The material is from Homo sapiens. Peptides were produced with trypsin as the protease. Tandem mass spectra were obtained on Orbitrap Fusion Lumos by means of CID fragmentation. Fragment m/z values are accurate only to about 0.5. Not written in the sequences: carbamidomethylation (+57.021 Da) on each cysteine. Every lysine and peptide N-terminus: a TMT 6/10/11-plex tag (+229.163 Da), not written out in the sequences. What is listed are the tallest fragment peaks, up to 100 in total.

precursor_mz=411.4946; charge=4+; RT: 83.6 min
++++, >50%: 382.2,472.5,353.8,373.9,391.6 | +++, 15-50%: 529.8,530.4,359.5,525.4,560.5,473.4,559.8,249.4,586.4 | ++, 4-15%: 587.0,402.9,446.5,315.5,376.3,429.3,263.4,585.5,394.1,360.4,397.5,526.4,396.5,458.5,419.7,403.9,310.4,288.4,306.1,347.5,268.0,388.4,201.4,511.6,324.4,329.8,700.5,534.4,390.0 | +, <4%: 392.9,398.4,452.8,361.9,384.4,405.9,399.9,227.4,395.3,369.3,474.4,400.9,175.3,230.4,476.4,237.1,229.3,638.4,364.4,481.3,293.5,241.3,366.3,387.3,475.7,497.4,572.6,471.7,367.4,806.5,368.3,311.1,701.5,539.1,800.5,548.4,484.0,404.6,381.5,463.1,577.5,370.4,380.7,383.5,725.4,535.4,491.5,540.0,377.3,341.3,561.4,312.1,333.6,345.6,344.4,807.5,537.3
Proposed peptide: GTHPAIHDILALR
Confidence in the match: 0.99
Runners-up: n/a
Calculated mass: 1641.9518 Da | Precursor mass error: -1.5 ppm | Explained intensity: 56% | Bonds covered: 9 of 12 | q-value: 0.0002 | From protein: LETM1 domain-containing protein 1 (LETMD1, Q6P1Q0) | Organism: Homo sapiens | Measured neutral mass: 1641.949 Da | Order not shown by the fragments: G1-T2, P4-I6
Assignments:
m/z 175.3: y1
m/z 263.4: b3(2+)
m/z 288.4: y2
m/z 315.5: b7(3+)
m/z 353.8: b8(3+)
m/z 359.5: y3
m/z 373.9: y10(3+)
m/z 388.4: b2
m/z 391.6: b9(3+)
m/z 429.3: b10(3+)
m/z 472.5: y4
m/z 473.4: y4 iso1
m/z 497.4: a3
m/z 525.4: b3
m/z 526.4: b3 iso1
m/z 529.8: b8(2+)
m/z 559.8: y10(2+)
m/z 585.5: y5
m/z 586.4: b9(2+)
m/z 700.5: y6
m/z 701.5: y6 iso1
m/z 806.5: b6
m/z 807.5: b6 iso1